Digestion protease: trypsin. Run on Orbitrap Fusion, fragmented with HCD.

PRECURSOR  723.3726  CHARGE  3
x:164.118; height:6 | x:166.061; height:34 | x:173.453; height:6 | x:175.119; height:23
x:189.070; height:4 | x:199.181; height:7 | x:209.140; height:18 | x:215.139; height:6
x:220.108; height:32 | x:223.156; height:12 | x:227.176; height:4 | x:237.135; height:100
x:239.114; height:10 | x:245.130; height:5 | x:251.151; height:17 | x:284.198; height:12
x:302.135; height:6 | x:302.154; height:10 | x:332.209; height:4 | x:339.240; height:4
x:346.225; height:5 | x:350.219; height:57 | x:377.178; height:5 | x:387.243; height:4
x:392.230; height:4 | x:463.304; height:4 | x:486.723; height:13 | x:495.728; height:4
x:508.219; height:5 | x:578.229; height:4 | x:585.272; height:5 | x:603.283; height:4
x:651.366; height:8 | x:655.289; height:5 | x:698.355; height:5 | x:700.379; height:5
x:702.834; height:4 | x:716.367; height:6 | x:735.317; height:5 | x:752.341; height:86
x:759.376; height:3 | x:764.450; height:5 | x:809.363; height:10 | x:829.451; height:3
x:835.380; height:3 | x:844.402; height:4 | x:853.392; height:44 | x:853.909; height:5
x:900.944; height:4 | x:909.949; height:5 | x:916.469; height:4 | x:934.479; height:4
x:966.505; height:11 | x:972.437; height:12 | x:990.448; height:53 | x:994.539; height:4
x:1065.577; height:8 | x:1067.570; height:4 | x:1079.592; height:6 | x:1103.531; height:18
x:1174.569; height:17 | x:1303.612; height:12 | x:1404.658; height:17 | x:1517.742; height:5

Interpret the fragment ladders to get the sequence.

The neutral mass of the precursor (m/z 723.3726, 3+) is 2167.096 Da.

y ladder from the C-terminus, baseline water + proton = 19.018:
y1 175.119: +156.101 = R
y3 377.178: +202.059 = a gap that fits A + M, or D + S (order open)
y4 508.219: +131.041 = M
y5 655.289: +147.070 = F
y6 752.341: +97.052 = P
y7 853.392: +101.051 = T
y8 990.448: +137.056 = H
y9 1103.531: +113.083 = L/I
y10 1174.569: +71.038 = A
y11 1303.612: +129.043 = E
y12 1404.658: +101.046 = T
y13 1517.742: +113.084 = L/I
Step from the final y ion to the whole peptide (MH+): 650.36 = a gap of unknown composition

b series, N-terminal end first, starting from the mass of a proton (1.007):
b2 237.135: +236.128 = a gap that fits H + V (order open)
b3 350.219: +113.084 = L/I
b4 463.304: +113.085 = L/I
b6 651.366: +188.062 = a gap that fits G + M, or S + T (order open)
b7 764.450: +113.084 = L/I
b9 994.539: +230.089 = a gap that fits E + T, or M + V (order open)
b10 1065.577: +71.038 = A

Sequence with mass gaps: [gap 236.128]LL[gap 188.062]LTEALHTPFM[gap 202.059]R. L stands for leucine or isoleucine, which have the same mass.

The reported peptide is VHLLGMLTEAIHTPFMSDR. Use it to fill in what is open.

236.128: VH, 236.127 by calculation
188.062: GM, 188.062 by calculation
202.059: SD, 202.059 by calculation
The peptide's calculated mass is 2167.092 Da.

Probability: 99%
Peak annotations: 237.135 -> b2, 752.341 -> y6, 350.219 -> b3, 990.448 -> y8, 853.392 -> y7, 175.119 -> y1, 209.140 -> a2, 1103.531 -> y9, 1404.658 -> y12, 251.151 -> internal-HL, 1174.569 -> y10, 486.723 -> y8-H2O 2+, 1303.612 -> y11, 284.198 -> internal-LLG, 972.437 -> y8-H2O, 223.156 -> internal-HL-CO, 302.154 -> internal-LGM, 239.114 -> internal-HT, 1065.577 -> b10, 651.366 -> b6, 199.181 -> internal-LL-CO, 215.139 -> internal-LT, 302.135 -> internal-TEA, 735.317 -> y6-NH3, 764.450 -> b7, 1517.742 -> y13, 377.178 -> y3, 909.949 -> y16 2+, 655.289 -> y5, 245.130 -> internal-PF, 508.219 -> y4, 463.304 -> b4, 332.209 -> b3-H2O, 227.176 -> internal-LL, 495.728 -> y8 2+, 844.402 -> y15-H2O 2+, 189.070 -> internal-GM, 900.944 -> y16-H2O 2+, 702.834 -> y12 2+, 578.229 -> internal-PFMSD, 994.539 -> b9, 835.380 -> y7-H2O, 759.376 -> y13 2+